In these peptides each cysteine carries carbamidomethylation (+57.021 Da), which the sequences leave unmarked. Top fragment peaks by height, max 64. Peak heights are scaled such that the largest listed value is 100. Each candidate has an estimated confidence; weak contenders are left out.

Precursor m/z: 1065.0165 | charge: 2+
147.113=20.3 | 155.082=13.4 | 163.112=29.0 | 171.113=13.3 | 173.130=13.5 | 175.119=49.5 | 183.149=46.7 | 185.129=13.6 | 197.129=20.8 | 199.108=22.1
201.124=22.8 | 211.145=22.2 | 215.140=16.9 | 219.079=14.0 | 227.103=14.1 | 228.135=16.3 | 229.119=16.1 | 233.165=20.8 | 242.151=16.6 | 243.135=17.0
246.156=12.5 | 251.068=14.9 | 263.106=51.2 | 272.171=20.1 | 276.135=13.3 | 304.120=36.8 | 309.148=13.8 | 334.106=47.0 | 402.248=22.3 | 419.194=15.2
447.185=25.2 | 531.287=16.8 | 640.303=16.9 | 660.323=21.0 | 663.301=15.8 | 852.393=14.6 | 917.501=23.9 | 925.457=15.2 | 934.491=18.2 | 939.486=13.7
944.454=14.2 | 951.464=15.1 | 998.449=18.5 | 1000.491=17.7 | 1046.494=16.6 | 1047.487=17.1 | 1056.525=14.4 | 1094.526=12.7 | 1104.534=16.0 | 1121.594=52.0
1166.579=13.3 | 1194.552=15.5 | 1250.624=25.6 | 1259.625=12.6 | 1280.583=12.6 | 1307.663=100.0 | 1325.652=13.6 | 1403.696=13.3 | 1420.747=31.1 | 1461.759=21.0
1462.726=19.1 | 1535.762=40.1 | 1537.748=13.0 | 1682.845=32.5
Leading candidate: AM(ox)DLFDLGEGFSSLVEGVAR
Estimated probability: 0.99
Elemental formula: C93H145N23O32S | Calculated mass: 2128.0147 Da | Mass error: +1.8 ppm | Explained intensity: 39% | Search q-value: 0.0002
Fragment assignments:
ion	m/z
y1	175.119
y2	246.156
y4	402.248
y5	531.287
y9	917.501
y11	1121.594
y12	1250.624
y13	1307.663
y14	1420.747
y15	1535.762
y16	1682.845
b2	219.079
b3	334.106
b4	447.185
y14-NH3	1403.696
b2-CH4SO	155.082
a4	419.194
int(GVA)	228.135

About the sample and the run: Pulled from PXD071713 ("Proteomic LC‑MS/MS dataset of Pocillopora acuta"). Sample species: Pocillopora acuta. Experimental condition: material: whole larvae (pool of 10); time: stage 4 settler. Enzyme used for proteolysis: trypsin. The peptide ions were fragmented by HCD; the mass spectrometer was Q Exactive HF.